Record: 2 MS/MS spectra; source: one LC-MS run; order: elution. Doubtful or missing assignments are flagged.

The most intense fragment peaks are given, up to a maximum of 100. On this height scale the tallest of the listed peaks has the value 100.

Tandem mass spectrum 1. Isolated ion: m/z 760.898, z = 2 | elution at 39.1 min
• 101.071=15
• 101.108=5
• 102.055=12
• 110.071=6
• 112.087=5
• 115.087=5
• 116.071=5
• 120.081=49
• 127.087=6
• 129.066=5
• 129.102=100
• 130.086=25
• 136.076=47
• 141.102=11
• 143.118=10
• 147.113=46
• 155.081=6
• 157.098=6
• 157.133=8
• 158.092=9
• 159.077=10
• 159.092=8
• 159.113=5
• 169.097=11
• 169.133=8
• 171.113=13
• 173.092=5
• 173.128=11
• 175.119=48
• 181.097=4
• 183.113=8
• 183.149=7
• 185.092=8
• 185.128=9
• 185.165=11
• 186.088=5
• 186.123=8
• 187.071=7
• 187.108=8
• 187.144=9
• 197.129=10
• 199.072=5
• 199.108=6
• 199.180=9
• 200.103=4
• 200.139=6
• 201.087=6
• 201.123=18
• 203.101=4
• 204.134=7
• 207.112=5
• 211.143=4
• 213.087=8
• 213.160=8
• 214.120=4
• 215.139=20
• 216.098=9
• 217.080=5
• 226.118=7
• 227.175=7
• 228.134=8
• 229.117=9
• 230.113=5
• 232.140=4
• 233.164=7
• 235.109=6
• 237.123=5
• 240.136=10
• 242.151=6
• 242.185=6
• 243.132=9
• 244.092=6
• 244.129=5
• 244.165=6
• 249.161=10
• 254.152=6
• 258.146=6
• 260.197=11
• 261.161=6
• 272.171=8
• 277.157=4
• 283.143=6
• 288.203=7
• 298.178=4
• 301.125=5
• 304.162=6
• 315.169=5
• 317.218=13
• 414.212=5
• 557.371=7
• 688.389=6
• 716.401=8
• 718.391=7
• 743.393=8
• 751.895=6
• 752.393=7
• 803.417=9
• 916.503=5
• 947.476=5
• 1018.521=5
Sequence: KGGSFQLN(+0.98)ELQ(+0.98)GLK
Confidence: near certain, 98%
Modified residues: deamidation on N8 and deamidation on Q11 | Elemental formula: C67H109N17O23 | Intensity explained: 34% | Bond coverage: 7 of 13 | Protein: Lactotransferrin (LTF, P02788) | Protein positions: 119-132 | Observed mass: 1519.781 Da | Residues the ladder does not order: K1-G2, G3-Q6, E9-Q11
Peak identities:
- 101.071: imm. Q
- 101.108: a1
- 102.055: imm. E
- 120.081: imm. F
- 129.102: y1-H2O
- 130.086: y1-NH3
- 147.113: y1
- 169.097: b2-NH3
- 186.123: b2
- 226.118: b3-NH3
- 242.185: y2-H2O
- 260.197: y2
- 317.218: y3
- 688.389: y6
- 718.391: b7
- 751.895: precursor-H2O²⁺
- 752.393: precursor-NH3²⁺
- 803.417: y7
- 916.503: y8

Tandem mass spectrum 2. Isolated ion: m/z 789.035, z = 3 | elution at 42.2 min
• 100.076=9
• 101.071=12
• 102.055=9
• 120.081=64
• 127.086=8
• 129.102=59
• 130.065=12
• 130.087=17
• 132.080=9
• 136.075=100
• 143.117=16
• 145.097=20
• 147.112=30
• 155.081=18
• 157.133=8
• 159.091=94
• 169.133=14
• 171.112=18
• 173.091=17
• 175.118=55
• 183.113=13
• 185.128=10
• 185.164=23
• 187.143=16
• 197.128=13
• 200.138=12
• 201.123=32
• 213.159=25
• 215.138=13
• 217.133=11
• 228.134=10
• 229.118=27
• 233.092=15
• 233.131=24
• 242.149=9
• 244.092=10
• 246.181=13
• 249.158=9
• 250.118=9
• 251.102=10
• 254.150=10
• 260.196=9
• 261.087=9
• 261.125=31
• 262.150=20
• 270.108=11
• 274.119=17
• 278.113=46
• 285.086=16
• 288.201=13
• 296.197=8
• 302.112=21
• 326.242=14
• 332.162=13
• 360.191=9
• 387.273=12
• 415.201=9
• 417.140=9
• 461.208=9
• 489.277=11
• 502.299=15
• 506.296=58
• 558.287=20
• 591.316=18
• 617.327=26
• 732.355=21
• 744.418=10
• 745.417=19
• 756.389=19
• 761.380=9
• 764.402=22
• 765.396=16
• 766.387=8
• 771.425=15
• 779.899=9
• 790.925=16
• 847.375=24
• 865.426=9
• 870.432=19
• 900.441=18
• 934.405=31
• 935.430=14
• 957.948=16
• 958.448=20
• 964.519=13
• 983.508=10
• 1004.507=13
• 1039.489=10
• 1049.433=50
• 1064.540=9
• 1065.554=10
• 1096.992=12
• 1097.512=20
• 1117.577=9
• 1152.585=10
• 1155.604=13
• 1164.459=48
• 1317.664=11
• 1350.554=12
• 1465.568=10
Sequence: ATN(+0.98)YN(+0.98)AGDRSTDYGIFQINSR
Confidence: likely, 70%
Could also be: ATN(+0.98)YNAGDRSTDYGIFQINSR via the M+1 peak [long shot, 5%]
Observed mass: 2364.083 Da
Peak identities, assuming the first:
- 101.071: imm. Q
- 120.081: imm. F
- 136.075: imm. Y
- 145.097: a2
- 155.081: b2-H2O
- 173.091: b2
- 175.118: y1
- 244.092: int. N(+0.98)AG
- 262.150: y2
- 270.108: b3-H2O
- 489.277: y4
- 502.299: int. IFQI
- 764.402: y6
- 900.441: y16²⁺
- 957.948: y17²⁺
- 958.448: y17²⁺ isotope
- 1039.489: y18²⁺
- 1096.992: y19²⁺

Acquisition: The sample analysed here came from Homo sapiens. Conditions of this sample: material: dental calculus; extract: EDTA demineralization, FASP tryptic digest. The protease used was trypsin. The peptides were measured on Q Exactive HF.